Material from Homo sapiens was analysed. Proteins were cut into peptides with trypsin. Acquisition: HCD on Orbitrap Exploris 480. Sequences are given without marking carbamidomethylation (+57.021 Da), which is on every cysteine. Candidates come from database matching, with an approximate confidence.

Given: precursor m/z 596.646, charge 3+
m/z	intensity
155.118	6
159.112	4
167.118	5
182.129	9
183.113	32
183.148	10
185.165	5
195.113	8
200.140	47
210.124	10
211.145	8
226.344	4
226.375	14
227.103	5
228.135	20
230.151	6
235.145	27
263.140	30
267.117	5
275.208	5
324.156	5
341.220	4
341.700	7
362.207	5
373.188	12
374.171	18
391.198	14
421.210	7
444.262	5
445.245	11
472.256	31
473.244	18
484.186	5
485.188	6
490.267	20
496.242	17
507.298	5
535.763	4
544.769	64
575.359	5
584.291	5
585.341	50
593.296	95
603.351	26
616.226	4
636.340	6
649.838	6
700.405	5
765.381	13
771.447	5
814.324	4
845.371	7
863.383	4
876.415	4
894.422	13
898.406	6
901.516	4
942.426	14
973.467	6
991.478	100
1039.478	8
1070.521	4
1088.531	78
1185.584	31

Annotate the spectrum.
  275.208 y2
  507.298 y4
  636.340 y5
  765.381 y6
  894.422 y7
  991.478 y8
  496.242 y8 2+
  1088.531 y9
  544.769 y9 2+
  1185.584 y10
  593.296 y10 2+
  649.838 y11 2+
  228.135 b2
  391.198 b3
  490.267 b4
  603.351 b5
  700.405 b6
  876.415 y7-H2O
  973.467 y8-H2O
  1070.521 y9-H2O
  535.763 y9-H2O 2+
  584.291 y10-H2O 2+
  210.124 b2-H2O
  373.188 b3-H2O
  374.171 b3-NH3
  472.256 b4-H2O
  473.244 b4-NH3
  585.341 b5-H2O
  200.140 a2
  575.359 a5
  167.118 internal-PP-CO
  183.148 internal-LP-CO
  195.113 internal-PP
  211.145 internal-LP
  227.103 internal-PE
  230.151 internal-TK
  235.145 internal-VY-CO
  263.140 internal-VY
  324.156 internal-PPE
  362.207 internal-VYV
  421.210 internal-PPPE
  485.188 internal-PEEE
  616.226 internal-PEEEM

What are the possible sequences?
QVYVLPPPEEEMTKK [firm]